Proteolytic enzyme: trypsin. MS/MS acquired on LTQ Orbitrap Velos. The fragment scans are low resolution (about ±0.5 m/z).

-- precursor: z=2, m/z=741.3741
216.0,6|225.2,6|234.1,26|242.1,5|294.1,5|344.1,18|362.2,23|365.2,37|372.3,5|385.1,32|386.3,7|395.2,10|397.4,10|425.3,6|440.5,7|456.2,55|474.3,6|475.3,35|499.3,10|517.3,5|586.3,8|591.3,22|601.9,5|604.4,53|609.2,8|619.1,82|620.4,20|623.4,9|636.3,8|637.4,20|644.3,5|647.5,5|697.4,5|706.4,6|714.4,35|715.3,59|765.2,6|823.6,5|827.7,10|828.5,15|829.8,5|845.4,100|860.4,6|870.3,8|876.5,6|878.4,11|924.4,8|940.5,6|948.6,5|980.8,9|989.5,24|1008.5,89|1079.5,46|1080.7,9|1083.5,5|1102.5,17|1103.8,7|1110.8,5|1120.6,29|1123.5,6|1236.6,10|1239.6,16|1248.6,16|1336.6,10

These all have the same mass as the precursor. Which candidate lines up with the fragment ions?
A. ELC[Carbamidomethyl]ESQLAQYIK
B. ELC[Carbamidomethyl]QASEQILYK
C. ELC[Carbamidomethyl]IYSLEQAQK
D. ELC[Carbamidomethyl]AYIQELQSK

Choice D (ELC[Carbamidomethyl]AYIQELQSK). The b and y ions that match come to 5 for A, 6 for B, 5 for C and 14 for D.

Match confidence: 99%
Fragment matches:
216.0 y2-H2O
225.2 b2-H2O
234.1 y2
344.1 y3-H2O
362.2 y3
385.1 b3-H2O
456.2 b4-H2O
474.3 b4
475.3 y4
586.3 y5-H2O
604.4 y5
609.2 a5
620.4 y10^2
637.4 b5
715.3 y6-NH3
828.5 y7-NH3
845.4 y7
860.4 b7-H2O
878.4 b7
989.5 b8-H2O
1008.5 y8
1079.5 y9
1080.7 y9 isotope
1102.5 b9-H2O
1120.6 b9
1239.6 y10
1248.6 b10